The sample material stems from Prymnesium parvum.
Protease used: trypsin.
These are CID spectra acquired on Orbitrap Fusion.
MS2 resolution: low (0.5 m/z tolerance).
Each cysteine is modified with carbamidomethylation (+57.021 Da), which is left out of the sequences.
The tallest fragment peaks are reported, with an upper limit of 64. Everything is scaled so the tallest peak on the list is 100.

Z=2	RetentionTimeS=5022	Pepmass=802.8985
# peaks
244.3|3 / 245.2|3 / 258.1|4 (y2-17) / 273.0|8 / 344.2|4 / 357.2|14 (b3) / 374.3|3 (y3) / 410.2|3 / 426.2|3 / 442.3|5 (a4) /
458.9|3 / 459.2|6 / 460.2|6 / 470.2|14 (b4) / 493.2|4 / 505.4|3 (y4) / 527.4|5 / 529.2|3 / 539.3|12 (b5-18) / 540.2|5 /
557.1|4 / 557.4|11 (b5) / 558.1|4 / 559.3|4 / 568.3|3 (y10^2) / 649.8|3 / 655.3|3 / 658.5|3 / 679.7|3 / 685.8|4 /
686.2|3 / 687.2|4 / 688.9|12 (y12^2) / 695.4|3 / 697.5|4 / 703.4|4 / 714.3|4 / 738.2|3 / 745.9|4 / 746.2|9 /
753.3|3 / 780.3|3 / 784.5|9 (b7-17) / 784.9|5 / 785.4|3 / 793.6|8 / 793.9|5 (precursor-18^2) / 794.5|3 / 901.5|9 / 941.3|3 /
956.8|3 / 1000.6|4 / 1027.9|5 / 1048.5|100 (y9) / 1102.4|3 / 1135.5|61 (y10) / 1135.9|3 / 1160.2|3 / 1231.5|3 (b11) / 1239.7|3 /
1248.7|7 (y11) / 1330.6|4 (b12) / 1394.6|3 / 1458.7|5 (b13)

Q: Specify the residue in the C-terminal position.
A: Lysine, symbol K.

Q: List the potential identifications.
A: VEQISPFPSDMVQK
Match confidence: 99%